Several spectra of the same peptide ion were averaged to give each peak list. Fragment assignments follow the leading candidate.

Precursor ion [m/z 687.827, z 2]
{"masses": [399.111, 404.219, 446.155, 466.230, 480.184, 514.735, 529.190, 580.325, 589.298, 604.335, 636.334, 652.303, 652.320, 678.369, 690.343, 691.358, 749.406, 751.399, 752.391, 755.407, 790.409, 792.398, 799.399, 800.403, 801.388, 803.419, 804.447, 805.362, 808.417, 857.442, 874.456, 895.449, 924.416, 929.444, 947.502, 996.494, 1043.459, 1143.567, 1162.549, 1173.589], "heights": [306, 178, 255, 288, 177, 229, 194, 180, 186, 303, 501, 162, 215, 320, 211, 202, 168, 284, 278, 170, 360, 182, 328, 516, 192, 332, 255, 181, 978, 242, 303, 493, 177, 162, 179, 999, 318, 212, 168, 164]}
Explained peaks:
y4 404.219
y6 604.335
y7 751.399
y8 808.417
y9 895.449
y10 996.494
y11 1143.567
y12++ 652.303
b4 480.184
y8-H2O 790.409
y7 iso1 752.391
Top candidate: AC(+57.02)FTSGFSISAAR
Confidence in the match: 99%
Runners-up: n/a
PTMs: carbamidomethylation on C2; Chemical formula: C59H91N17O19S; Theoretical neutral mass: 1373.6398 Da; Residues the ladder does not order: S8-I9, S10-R13

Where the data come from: Organism of origin: Zea mays. Fragmentation mode: CID.